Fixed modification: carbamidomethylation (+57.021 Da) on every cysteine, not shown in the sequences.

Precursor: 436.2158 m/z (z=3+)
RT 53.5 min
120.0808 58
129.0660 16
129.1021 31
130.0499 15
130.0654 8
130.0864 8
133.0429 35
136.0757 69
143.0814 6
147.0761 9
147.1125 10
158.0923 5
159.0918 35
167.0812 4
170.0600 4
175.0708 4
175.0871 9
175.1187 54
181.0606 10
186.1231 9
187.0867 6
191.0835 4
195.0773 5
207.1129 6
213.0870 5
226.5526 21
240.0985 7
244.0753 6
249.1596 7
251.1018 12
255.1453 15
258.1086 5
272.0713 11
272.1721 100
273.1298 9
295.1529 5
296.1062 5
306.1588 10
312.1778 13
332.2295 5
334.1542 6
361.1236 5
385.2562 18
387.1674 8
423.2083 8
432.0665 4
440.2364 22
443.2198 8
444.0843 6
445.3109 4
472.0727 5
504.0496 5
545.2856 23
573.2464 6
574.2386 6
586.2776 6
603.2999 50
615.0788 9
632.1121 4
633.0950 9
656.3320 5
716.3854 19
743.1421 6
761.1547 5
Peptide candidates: {"QEFWIYQHR": "confident, 99%"}
Mods: none
Molecular formula: C62H83N17O15
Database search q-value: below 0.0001
Source protein: Teichoic acid biosynthesis protein (Ferpe_2051, H9UF04)
Identified fragments:
m/z 136.0757: Y immonium
m/z 120.0808: F immonium
m/z 175.1187: y1
m/z 603.2999: y4
m/z 159.0918: W immonium
m/z 440.2364: y3
m/z 716.3854: y5
m/z 312.1778: y2
m/z 306.1588: FW-CO internal
m/z 423.2083: y3-NH3
m/z 443.2198: y6-NH3(2+)
m/z 387.1674: b3-H2O
m/z 240.0985: b2-H2O
m/z 334.1542: FW internal
m/z 573.2464: b4-H2O
m/z 586.2776: y4-NH3
m/z 258.1086: b2
m/z 295.1529: y2-NH3
m/z 158.0923: y1-NH3

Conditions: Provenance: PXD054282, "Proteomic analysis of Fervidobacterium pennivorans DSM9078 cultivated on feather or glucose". The sample was taken from Fervidobacterium pennivorans DSM 9078. The proteins were cleaved with trypsin. Instrument used: Orbitrap Exploris 480.